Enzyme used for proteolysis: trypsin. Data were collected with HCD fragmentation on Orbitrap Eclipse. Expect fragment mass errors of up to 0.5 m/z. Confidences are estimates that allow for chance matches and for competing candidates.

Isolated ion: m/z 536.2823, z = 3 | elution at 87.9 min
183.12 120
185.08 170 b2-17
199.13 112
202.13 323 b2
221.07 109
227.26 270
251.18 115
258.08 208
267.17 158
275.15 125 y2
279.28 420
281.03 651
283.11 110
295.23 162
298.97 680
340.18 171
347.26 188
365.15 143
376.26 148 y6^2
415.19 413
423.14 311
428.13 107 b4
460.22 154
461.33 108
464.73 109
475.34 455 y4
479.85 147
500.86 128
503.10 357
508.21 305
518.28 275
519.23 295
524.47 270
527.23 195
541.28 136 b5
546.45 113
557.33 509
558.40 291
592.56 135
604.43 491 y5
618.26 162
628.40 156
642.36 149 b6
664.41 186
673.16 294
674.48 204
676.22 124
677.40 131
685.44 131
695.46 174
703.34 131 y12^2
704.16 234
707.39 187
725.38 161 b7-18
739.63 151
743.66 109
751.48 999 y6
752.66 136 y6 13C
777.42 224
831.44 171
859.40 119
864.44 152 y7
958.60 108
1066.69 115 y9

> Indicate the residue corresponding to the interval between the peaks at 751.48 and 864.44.
Here the gap is 112.96, a match for leucine or isoleucine (L/I) with its residue mass of 113.08.

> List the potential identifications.
* SNPELTTLFESIQK (99%)

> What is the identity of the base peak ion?
m/z 751.48 is y6: the last 6 residues (FESIQK), charge 1+.

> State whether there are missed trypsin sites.
Missed sites: 0.

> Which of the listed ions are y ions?
y2, y4, y5, y6, y7, y9 and y12.

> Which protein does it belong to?
Cullin-associated NEDD8-dissociated protein 2 (Cand2, Q6ZQ73), residues 1208 to 1221.